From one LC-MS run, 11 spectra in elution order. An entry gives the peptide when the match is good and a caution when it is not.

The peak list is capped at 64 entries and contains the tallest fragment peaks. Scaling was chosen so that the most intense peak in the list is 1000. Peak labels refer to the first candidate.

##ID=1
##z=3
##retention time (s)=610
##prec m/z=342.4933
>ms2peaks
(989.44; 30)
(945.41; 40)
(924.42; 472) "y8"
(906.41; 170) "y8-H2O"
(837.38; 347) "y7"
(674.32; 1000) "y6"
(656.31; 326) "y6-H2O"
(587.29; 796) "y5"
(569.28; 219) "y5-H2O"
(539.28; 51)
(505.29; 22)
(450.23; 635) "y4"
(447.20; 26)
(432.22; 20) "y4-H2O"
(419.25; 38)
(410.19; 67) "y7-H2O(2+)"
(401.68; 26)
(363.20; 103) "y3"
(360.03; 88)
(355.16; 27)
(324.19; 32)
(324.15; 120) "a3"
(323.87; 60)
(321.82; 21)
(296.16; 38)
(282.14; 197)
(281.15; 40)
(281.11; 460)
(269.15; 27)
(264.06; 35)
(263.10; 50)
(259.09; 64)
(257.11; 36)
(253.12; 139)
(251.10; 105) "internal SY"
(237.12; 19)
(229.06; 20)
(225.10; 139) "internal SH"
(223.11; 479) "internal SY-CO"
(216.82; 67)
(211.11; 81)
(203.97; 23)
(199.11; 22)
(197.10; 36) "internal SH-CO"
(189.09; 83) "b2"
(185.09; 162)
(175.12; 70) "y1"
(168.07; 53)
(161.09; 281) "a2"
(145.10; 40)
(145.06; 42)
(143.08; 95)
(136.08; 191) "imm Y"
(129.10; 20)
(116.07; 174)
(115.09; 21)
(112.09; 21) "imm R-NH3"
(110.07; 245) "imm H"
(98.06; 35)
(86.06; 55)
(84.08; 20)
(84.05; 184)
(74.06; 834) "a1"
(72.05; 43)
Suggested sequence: TSYSHSSTR
Assignment confidence: confident, 99%
Mods: none
Calculated mass: 1024.4574 Da
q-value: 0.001
Protein: Golgi SNAP receptor complex member 1 (GOSR1, O95249)
Order taken from the database: S7-T8

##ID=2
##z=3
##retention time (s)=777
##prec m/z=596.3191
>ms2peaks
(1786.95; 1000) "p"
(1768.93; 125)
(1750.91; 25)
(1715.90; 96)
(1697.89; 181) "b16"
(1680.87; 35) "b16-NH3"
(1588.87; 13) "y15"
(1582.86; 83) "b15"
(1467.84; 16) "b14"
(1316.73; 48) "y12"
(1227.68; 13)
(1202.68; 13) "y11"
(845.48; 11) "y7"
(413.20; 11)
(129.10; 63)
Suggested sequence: [-17.0265]-QSGSKNTGAKKRKIDDA
Assignment confidence: probable, 90%
Mods: cyclisation to pyroglutamate on the N-terminus
Calculated mass: 1785.9333 Da
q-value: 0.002
Protein: ATP-dependent DNA helicase Q1 (RECQL, P46063)
Order taken from the database: Q1-S2, G3-K5, T7-K10, K11-I14

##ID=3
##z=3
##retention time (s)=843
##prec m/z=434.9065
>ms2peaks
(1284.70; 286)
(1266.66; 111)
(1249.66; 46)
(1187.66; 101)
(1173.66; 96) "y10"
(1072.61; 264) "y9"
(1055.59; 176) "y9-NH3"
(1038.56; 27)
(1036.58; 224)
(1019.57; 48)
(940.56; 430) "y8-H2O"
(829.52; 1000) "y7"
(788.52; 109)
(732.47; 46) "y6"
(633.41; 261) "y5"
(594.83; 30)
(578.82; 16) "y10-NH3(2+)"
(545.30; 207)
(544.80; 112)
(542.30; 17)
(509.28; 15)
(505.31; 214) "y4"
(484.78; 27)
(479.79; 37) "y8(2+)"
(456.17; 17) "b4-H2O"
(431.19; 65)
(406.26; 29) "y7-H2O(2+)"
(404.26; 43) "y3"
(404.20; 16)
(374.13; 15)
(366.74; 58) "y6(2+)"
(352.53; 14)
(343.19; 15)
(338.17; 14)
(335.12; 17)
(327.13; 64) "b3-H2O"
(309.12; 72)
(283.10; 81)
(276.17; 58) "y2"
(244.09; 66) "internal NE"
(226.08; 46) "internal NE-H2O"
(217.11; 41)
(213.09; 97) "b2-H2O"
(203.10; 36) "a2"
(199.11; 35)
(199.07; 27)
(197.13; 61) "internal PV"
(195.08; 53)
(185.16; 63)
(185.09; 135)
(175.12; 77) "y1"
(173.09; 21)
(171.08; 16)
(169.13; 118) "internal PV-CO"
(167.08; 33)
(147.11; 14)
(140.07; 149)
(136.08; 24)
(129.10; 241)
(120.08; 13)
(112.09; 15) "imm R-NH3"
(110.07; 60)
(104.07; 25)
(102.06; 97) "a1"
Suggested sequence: ETNEPVKTKTR
Assignment confidence: confident, 99%
Mods: none
Calculated mass: 1301.6939 Da
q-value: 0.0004
Protein: X-ray repair cross-complementing protein 6 (XRCC6, P12956)
Order taken from the database: none

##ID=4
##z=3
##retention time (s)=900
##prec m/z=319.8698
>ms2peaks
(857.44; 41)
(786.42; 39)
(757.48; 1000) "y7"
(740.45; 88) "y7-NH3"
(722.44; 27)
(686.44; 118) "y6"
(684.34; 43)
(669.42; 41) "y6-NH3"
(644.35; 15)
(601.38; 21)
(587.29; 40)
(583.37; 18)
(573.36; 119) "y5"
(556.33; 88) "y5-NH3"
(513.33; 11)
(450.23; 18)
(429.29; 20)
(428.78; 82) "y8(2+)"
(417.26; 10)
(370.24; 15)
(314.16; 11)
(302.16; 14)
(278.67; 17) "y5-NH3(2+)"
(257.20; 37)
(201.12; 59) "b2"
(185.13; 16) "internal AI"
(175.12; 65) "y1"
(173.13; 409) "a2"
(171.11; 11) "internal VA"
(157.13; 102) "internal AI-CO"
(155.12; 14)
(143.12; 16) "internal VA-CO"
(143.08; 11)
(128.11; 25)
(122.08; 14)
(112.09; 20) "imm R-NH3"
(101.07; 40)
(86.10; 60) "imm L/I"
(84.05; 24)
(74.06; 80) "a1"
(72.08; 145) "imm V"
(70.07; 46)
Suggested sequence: TVAIGGKRR
Assignment confidence: confident, 99%
Mods: none
Calculated mass: 956.5879 Da
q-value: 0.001
Protein: TATA box-binding protein-associated factor RNA polymerase I subunit A (TAF1A, Q15573)
Order taken from the database: G5-R8

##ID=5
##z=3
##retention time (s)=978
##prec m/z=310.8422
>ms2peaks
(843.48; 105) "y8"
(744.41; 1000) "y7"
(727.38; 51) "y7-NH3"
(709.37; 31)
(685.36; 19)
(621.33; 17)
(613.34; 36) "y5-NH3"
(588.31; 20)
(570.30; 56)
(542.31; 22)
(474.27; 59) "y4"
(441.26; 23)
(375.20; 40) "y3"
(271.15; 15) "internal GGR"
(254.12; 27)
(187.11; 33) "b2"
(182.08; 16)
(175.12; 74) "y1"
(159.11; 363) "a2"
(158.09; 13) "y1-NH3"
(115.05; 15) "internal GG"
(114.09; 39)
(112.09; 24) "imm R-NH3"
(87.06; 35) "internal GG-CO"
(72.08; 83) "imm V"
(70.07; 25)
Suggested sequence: SVGGRVAER
Assignment confidence: confident, 99%
Mods: none
Calculated mass: 929.5043 Da
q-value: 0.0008
Protein: LIM domain and actin-binding protein 1 (LIMA1, Q9UHB6)
Order taken from the database: G3-R5, A7-E8

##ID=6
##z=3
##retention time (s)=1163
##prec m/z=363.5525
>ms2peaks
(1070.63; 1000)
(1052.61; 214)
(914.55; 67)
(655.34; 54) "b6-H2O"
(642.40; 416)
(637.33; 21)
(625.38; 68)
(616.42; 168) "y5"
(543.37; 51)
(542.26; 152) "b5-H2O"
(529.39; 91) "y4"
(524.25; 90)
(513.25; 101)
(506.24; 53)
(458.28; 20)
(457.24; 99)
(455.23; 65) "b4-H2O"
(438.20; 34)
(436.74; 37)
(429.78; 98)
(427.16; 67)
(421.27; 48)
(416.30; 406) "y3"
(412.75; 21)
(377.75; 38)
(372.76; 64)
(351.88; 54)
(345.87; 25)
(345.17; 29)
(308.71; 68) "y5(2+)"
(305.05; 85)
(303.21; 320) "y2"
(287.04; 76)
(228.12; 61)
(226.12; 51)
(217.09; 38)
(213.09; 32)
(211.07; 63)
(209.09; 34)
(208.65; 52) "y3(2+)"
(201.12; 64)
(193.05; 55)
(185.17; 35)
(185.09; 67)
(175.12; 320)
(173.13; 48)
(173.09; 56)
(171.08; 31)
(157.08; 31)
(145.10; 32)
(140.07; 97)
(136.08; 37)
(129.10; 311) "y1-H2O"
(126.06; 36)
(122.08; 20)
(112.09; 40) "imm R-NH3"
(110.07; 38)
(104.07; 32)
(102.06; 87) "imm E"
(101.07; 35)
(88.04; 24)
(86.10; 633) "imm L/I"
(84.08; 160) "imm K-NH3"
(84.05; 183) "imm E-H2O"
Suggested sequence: KTENSILRK
Assignment confidence: probable, 95%
Mods: none
Calculated mass: 1087.6350 Da
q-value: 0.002
Protein: CTP synthase 2 (CTPS2, Q9NRF8)
Order taken from the database: K1-N4, R8-K9

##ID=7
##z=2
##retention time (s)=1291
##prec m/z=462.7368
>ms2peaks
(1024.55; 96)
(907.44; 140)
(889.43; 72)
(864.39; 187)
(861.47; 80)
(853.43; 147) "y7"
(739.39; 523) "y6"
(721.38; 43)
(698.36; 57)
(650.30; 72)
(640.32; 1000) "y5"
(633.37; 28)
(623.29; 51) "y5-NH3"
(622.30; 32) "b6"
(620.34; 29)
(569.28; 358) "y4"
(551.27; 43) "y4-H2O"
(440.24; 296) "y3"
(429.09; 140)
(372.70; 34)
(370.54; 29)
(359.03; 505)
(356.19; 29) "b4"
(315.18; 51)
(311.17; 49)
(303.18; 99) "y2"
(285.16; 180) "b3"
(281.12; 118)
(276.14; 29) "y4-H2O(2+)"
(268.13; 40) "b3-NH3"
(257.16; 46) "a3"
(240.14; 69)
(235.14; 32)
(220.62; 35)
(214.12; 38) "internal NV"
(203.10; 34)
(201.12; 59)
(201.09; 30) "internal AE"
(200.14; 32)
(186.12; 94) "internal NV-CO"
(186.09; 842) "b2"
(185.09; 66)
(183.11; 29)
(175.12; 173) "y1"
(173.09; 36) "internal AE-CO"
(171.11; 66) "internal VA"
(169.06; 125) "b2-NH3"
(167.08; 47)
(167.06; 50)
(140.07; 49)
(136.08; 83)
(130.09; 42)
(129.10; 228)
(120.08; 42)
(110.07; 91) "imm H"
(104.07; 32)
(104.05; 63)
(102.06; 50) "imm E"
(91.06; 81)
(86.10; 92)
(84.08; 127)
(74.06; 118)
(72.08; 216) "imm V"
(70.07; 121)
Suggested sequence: ANVAEHQR
Assignment confidence: confident, 99%
Mods: none
Calculated mass: 923.4573 Da
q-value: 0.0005
Protein: Epidermal growth factor receptor kinase substrate 8 (EPS8, Q12929)
Order taken from the database: none

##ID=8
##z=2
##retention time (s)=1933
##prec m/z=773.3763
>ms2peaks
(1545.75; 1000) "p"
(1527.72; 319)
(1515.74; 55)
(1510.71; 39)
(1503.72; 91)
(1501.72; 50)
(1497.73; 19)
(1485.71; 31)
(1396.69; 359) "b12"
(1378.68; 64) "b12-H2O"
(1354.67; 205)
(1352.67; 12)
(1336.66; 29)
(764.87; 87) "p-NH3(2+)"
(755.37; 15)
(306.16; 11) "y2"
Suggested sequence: [+42.0106]-STRSVSSSSYRRM
Assignment confidence: possible, 60%
Could also be: anything else [possible, 40%]

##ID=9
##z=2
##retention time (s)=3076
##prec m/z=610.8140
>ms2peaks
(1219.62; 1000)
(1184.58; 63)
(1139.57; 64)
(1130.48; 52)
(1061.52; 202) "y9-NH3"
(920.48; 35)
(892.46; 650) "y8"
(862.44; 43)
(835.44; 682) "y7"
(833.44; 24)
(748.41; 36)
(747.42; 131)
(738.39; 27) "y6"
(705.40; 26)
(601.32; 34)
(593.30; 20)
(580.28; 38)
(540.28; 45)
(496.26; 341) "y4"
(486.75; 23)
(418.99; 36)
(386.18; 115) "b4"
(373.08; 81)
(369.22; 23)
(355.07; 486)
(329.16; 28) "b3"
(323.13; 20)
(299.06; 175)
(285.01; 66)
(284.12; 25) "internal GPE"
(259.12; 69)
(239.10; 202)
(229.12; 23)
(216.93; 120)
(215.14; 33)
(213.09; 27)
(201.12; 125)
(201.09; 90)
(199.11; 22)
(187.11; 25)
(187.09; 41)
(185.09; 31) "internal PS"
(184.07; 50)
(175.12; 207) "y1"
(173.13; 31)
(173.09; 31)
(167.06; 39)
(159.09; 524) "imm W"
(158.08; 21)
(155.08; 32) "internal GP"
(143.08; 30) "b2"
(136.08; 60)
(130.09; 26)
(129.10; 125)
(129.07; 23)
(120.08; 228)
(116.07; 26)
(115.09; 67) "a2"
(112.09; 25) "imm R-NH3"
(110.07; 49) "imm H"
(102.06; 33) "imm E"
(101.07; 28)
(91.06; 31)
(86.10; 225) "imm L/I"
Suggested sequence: AAWGPELPSHR
Assignment confidence: probable, 95%
Mods: none
Calculated mass: 1219.6098 Da
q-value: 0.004
Protein: Holliday junction recognition protein (HJURP, Q8NCD3)
Order taken from the database: E6-L7, P8-H10

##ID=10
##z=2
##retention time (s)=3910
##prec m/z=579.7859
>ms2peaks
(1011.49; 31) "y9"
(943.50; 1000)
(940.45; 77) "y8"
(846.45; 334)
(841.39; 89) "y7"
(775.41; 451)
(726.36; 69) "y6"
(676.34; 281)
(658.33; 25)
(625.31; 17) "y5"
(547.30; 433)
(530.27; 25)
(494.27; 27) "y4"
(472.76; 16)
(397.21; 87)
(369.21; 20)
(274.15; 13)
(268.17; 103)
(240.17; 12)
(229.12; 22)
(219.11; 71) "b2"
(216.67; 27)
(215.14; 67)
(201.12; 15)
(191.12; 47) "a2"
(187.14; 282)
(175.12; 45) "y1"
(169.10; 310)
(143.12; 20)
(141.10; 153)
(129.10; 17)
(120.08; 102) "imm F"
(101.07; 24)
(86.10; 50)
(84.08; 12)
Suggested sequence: FAVDTMYVGR
Assignment confidence: probable, 90%
Mods: none
Calculated mass: 1157.5539 Da
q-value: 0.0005
Protein: Protein YIF1B (YIF1B, Q5BJH7)
Order taken from the database: Y7-G9

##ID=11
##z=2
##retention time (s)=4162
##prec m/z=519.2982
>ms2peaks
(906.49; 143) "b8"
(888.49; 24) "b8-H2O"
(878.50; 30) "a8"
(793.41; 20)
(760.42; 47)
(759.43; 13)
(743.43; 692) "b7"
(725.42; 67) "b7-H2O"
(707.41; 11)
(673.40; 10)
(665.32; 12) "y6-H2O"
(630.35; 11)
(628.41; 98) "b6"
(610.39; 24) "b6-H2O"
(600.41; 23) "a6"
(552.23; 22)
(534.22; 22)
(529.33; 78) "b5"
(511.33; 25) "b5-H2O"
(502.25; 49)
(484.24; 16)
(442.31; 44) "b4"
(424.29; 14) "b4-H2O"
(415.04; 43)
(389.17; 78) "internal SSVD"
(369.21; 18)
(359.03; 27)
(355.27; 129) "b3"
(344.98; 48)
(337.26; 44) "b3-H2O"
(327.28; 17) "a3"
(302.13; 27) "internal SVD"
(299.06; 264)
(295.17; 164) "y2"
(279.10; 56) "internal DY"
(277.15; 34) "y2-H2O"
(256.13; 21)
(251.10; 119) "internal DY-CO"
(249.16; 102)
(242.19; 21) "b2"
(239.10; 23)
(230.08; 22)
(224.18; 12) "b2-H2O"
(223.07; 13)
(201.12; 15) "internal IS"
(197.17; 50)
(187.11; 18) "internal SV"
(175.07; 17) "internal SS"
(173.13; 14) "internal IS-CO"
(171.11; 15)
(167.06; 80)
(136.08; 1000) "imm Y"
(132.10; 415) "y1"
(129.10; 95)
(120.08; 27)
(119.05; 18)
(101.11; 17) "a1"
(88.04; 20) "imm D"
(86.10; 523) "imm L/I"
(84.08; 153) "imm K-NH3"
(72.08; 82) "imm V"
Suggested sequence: KLISSVDYL
Assignment confidence: confident, 99%
Mods: none
Calculated mass: 1036.5805 Da
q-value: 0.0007
Protein: Dual serine/threonine and tyrosine protein kinase (DSTYK, Q6XUX3)
Order taken from the database: K1-L2

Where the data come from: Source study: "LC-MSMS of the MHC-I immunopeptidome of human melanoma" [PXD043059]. Sample from Homo sapiens. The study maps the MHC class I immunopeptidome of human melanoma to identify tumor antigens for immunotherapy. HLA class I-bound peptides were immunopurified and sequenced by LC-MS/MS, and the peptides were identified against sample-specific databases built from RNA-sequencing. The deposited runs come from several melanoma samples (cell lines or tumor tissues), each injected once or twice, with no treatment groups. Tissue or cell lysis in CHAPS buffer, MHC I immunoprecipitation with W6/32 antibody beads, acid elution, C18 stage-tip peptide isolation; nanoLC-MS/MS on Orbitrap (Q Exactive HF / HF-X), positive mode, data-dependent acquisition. Sample conditions: extract: MHC class I immunoprecipitated peptides. Sample preparation did not include digestion with a protease.